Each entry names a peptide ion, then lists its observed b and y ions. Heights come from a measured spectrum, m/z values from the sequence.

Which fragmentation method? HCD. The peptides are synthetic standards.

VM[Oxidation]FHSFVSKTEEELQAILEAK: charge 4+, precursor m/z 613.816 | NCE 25
147.113 4 y1+
218.150 14 y2+
247.111 4 b2+
347.193 6 y3+
383.173 4 b6++
386.732 10 y7++
443.274 2 y8++
460.277 47 y4+
523.241 27 b13+++
560.936 24 b14+++
573.361 41 y5+
603.622 27 b15+++
627.301 10 b16+++
644.398 100 y6+
719.837 10 b12++
736.051 6 y19+++
772.456 37 y7+
784.359 96 b13++
840.901 47 b14++
864.407 14 b7+
904.930 20 b15++
940.448 24 b16++

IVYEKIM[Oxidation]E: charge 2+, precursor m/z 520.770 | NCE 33
148.060 3 y1+
213.160 35 b2+
295.096 13 y2+
408.180 13 y3+
414.694 3 y6++
536.275 30 y4+
633.361 8 b5+
665.317 22 y5+
828.381 100 y6+
927.449 15 y7+

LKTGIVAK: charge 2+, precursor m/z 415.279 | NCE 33
147.113 30 y1+
218.150 37 y2+
242.186 14 b2+
244.166 50 y5++
317.218 29 y3+
343.234 8 b3+
358.737 14 y7++
400.255 5 b4+
430.302 4 y4+
487.324 20 y5+
513.340 2 b5+
588.372 100 y6+
612.408 1 b6+
683.445 2 b7+
716.466 21 y7+

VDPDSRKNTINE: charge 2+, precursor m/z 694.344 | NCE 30
148.060 4 y1+
215.103 7 b2+
262.103 11 y2+
481.257 14 y8++
538.770 1 y9++
563.796 2 b10++
587.297 100 y10++
620.818 5 b11++
644.810 8 y11++
798.410 2 b7+
961.506 3 y8+
1013.501 1 b9+
1076.533 1 y9+
1126.585 3 b10+
1173.586 6 y10+

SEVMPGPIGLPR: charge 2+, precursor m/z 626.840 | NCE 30
217.082 35 b2+
272.172 3 y2+
316.150 47 b3+
326.711 6 y6++
355.221 1 y7++
403.748 27 y8++
442.277 4 y4+
447.191 2 b4+
469.268 8 y9++
652.414 5 y6+
709.436 8 y7+
806.488 100 y8+
937.529 12 y9+
1036.597 4 y10+

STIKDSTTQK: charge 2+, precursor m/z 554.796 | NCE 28
147.113 65 y1+
189.087 32 b2+
275.171 10 y2+
376.219 10 y3+
404.214 27 y7++
460.756 69 y8++
511.280 17 y9++
545.293 39 b5+
564.299 26 y5+
679.326 97 y6+
807.421 100 y7+
834.420 12 b8+
920.505 61 y8+
962.479 16 b9+

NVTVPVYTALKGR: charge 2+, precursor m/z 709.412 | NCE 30
214.119 23 b2+
232.140 1 y2+
315.166 11 b3+
414.235 2 b4+
502.798 23 y9++
544.357 1 y5+
552.332 4 y10++
602.856 4 y11++
645.404 2 y6+
808.468 4 y7+
907.536 2 y8+
1004.589 100 y9+
1103.657 7 y10+
1204.705 18 y11+

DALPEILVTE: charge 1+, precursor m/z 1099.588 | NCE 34
148.060 2 y1+
187.071 14 b2+
249.108 19 y2+
300.155 41 b3+
348.177 5 y3+
397.208 9 b4+
461.261 2 y4+
526.251 66 b5+
574.345 1 y5+
639.335 100 b6+
752.419 29 b7+
800.440 11 y7+
851.487 5 b8+
913.524 2 y8+
952.535 2 b9+

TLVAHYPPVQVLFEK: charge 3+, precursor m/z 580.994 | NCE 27
147.113 8 y1+
215.139 59 b2+
268.658 1 y4++
276.155 9 y2+
314.207 5 b3+
318.192 3 y5++
343.187 10 b6++
382.221 5 y6++
391.713 47 b7++
423.224 23 y3+
440.240 31 b8++
480.282 5 y8++
489.774 7 b9++
522.303 10 b5+
528.808 36 y9++
536.308 31 y4+
553.803 16 b10++
603.338 5 b11++
610.340 3 y10++
635.376 49 y5+
678.869 18 y11++
685.367 39 b6+
714.388 16 y12++
763.435 70 y6+
763.922 100 y13++
782.420 16 b7+
820.464 11 y14++
862.503 12 y7+
959.556 18 y8+
978.541 18 b9+
1056.609 64 y9+
1106.599 6 b10+
1219.672 11 y10+

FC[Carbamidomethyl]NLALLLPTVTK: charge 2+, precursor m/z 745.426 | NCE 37
147.113 4 y1+
248.160 17 y2+
308.106 48 b2+
347.229 12 y3+
422.149 23 b3+
448.277 5 y4+
535.233 6 b4+
545.329 100 y5+
606.270 3 b5+
658.413 24 y6+
719.354 1 b6+
771.497 13 y7+
884.582 13 y8+
955.619 15 y9+
1068.703 3 y10+
1182.746 3 y11+